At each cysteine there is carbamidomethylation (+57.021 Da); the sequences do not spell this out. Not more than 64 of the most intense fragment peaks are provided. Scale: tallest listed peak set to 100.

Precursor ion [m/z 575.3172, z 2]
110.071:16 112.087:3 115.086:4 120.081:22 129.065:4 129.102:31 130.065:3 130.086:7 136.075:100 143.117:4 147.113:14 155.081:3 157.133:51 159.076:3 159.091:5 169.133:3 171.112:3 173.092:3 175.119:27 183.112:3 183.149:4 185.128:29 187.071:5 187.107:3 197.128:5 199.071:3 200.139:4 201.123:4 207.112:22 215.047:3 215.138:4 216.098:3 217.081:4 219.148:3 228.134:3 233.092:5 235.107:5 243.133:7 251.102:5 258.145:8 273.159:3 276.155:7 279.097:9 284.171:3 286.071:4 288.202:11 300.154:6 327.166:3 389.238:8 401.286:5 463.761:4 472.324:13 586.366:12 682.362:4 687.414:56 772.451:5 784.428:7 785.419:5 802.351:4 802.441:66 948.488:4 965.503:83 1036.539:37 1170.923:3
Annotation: 112.09 imm(R-17); 136.08 imm(Y); 157.13 a2; 175.12 y1; 185.13 b2; 199.07 internal DT-18; 207.11 internal AY-28; 216.10 internal TN; 217.08 internal DT; 235.11 internal AY; 251.10 internal YD-28; 279.10 internal YD; 288.20 y2; 401.29 y3; 472.32 y4; 586.37 y5; 687.41 y6; 784.43 y7-18; 785.42 y7-17; 802.44 y7; 965.50 y8; 1036.54 y9
Proposed peptide: LAYDTNAIIR (firm, 99%)
Modified residues: none; Formula: C51H84N14O16; Backbone bonds with an ion: 9 of 9; Order not fixed by the main ion series: none

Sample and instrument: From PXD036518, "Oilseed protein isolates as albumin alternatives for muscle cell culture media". Sample conditions: organism: Brassica napus; material: rapeseed protein isolate; extract: alkaline extraction, acid precipitation, soluble at pH 7.2, ultrafiltration 3 kDa. Cleaved with trypsin. Tandem mass spectra were obtained on Orbitrap Exploris 480 by means of HCD fragmentation.